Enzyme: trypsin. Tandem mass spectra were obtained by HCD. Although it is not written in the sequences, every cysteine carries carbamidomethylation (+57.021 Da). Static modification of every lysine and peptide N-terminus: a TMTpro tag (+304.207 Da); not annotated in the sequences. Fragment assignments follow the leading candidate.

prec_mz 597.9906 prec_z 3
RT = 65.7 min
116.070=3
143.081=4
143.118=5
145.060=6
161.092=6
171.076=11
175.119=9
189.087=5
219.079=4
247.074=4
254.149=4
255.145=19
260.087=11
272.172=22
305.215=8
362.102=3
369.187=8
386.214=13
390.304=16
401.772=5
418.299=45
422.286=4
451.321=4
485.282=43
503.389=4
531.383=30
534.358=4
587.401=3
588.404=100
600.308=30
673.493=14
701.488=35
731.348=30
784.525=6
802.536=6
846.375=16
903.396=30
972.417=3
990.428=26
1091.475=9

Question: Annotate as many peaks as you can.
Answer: 145.060 = internal SG | 161.092 = internal TS-CO | 171.076 = internal TS-H2O | 175.119 = y1 | 189.087 = internal TS | 219.079 = internal DM-CO | 247.074 = internal DM | 255.145 = y2-NH3 | 260.087 = internal SGD | 272.172 = y2 | 305.215 = whole tag | 362.102 = internal DMD | 369.187 = y3-NH3 | 386.214 = y3 | 390.304 = a1 | 418.299 = b1 | 485.282 = y4 | 503.389 = a2 | 531.383 = b2 | 588.404 = b3 | 600.308 = y5 | 673.493 = a4 | 701.488 = b4 | 731.348 = y6 | 784.525 = b5-H2O | 802.536 = b5 | 846.375 = y7 | 903.396 = y8 | 972.417 = y9-H2O | 990.428 = y9 | 1091.475 = y10

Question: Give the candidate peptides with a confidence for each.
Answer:
#1 LIGLTSGDMDVNPR 0.99

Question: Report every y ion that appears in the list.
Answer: y1, y2, y3, y4, y5, y6, y7, y8, y9 and y10.

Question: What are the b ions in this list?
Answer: b1, b2, b3, b4 and b5.

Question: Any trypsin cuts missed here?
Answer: The peptide contains none.